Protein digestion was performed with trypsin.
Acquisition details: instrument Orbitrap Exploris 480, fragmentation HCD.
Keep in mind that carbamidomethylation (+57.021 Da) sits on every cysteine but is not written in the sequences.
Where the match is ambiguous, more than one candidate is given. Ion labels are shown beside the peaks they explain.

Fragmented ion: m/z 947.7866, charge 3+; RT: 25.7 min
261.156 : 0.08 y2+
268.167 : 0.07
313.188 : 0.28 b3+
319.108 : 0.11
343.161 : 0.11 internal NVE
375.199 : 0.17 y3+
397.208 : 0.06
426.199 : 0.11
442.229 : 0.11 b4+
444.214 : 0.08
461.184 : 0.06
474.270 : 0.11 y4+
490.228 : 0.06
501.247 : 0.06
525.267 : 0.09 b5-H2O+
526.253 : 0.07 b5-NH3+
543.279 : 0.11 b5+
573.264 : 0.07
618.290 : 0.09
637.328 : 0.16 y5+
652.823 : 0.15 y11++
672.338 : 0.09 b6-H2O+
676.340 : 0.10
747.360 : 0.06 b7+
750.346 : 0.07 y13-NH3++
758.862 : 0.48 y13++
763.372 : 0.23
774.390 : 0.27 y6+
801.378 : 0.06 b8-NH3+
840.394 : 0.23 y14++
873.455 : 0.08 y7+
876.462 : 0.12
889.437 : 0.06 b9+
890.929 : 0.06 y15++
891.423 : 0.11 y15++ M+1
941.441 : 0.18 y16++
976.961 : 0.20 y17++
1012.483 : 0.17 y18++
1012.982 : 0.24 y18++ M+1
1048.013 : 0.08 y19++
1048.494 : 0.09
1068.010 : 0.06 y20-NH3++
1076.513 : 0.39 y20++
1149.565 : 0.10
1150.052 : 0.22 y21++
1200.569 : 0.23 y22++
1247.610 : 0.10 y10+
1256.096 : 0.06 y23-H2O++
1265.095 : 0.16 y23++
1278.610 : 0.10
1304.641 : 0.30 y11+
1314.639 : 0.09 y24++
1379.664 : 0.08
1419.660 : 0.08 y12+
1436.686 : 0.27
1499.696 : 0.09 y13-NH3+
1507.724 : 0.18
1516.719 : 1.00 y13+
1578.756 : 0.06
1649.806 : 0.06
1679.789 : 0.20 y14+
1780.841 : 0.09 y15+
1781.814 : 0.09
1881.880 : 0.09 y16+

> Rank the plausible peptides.
VNVETFGAAATTYPDGPNYVHYVNNK (secure, 99%)

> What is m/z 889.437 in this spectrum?
mz=889.437; ion=b9+; description=the first 9 residues (VNVETFGAA), charge 1+